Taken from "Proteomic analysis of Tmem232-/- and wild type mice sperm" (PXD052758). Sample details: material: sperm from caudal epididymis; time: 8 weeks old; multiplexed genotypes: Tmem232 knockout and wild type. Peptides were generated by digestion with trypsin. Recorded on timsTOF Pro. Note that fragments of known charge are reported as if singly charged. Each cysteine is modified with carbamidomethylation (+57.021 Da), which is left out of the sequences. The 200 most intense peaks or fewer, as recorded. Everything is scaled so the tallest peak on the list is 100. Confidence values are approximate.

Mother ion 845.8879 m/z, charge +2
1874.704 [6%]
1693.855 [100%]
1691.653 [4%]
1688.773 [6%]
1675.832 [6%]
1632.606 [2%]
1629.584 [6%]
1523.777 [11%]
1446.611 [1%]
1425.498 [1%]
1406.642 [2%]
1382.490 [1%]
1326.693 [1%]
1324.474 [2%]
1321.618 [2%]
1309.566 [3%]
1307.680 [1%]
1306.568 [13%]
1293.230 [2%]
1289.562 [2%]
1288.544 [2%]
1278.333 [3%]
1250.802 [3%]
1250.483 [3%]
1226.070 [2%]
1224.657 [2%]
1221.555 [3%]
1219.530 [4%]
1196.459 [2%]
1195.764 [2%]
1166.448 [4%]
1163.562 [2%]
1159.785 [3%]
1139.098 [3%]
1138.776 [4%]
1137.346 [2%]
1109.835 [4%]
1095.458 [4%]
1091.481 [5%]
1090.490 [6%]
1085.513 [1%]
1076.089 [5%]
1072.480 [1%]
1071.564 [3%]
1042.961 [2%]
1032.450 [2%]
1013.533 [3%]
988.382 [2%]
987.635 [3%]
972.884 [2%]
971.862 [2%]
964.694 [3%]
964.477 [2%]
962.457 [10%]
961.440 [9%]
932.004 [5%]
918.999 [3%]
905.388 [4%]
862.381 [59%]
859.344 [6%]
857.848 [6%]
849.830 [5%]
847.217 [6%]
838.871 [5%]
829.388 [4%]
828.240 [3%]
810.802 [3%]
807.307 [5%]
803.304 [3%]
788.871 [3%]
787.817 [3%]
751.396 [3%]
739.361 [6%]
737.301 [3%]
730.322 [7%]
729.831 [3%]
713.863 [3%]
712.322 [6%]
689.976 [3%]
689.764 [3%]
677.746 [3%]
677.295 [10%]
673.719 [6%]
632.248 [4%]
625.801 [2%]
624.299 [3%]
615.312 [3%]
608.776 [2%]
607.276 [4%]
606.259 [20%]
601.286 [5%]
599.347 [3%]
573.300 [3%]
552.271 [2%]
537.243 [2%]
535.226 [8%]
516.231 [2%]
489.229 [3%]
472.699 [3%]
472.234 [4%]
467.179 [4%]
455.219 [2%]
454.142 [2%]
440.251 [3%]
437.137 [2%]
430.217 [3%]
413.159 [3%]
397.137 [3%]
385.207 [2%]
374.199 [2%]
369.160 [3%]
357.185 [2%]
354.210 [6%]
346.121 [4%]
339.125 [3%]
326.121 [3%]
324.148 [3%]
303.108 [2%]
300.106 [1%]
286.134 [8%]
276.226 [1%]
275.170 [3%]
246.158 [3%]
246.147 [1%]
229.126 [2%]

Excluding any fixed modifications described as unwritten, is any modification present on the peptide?
No, there is none to report.

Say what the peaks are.
y2 (246.158); y4 (535.226); y5 (606.259); y6 (677.295); y8 (862.381); y9 (961.440); y10 (1090.490); y11 (1219.530); y12 (1306.568); b3 (286.134); b4 (385.207); b5 (472.234); b6 (601.286); b7 (730.322); b8 (829.388); b11 (1085.513); y2-NH3 (229.126); y3-H2O (357.185); y10-H2O (1072.480); y10-NH3++ (537.243); y12-H2O (1288.544); y14-H2O++ (729.831); b7-H2O (712.322); AAC internal (303.108); SEE internal (346.121)

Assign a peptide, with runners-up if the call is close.
DVAVSEEVGQAACEAR
Assignment confidence: high

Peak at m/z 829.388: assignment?
Identity of m/z 829.388: b8 - the first 8 residues (DVAVSEEV), charge 1+.

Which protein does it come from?
Filamin-binding LIM protein 1 (Fblim1, Q71FD7), residues 23 to 38.

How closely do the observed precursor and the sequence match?
Theory gives m/z 845.8887; the error is then -0.9 ppm.